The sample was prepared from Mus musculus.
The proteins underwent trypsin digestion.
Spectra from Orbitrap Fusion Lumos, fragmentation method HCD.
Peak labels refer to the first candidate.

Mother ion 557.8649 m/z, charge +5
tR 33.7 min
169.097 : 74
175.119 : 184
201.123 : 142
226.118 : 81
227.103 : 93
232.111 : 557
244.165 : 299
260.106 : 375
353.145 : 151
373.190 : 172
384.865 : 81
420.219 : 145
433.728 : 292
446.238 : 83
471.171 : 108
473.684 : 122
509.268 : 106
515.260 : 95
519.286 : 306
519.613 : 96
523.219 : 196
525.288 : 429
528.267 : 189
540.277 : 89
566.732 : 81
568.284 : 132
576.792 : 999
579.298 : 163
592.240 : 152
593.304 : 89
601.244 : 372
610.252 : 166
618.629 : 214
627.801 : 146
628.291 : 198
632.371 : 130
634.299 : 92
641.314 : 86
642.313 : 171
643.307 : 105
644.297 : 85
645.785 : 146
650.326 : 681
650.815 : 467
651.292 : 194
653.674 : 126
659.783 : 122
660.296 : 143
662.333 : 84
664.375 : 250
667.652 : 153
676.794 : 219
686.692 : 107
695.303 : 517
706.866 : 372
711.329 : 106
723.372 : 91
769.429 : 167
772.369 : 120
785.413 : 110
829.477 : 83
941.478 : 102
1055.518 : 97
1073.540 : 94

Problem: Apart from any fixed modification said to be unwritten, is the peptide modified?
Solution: Yes. What should be reported: oxidation on M2.

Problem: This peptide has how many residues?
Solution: The peptide is 26 residues long.

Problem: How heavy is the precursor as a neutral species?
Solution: 2784.288 Da; that is (m/z − 1.00728) times 5.

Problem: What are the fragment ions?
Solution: 175.119: y1 +R; 420.219: y4 +SAS; 519.286: y5 +V; 632.371: y6 +I; 769.429: y7 +H; 941.478: y9 +GD; 1055.518: y10 +N; 528.267: y10^2; 576.792: y11^2 +P; 384.865: y11^3; 642.313: y12^2 +M; 473.684: b8^2; 523.219: b9^2 +V; 566.732: b10^2 +S; 610.252: b11^2 +S; 659.783: b12^2 +V; 695.303: b13^2 +A; 433.728: y8-18^2; 568.284: y11-17^2; 601.244: b11-18^2

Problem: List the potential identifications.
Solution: TM(ox)HGHDHNVSSVAIMPNGDHIVSASR
Probability correct: 98%

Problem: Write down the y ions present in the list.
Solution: y1, y4, y5, y6, y7, y9, y10, y11 and y12.

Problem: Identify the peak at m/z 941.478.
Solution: m/z 941.478: y9, the last 9 residues (GDHIVSASR), charge 1+.

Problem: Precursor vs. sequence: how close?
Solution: Since the calculated m/z is 557.8637, the error works out to +2.2 ppm.

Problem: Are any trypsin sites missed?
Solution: Missed cleavages: none.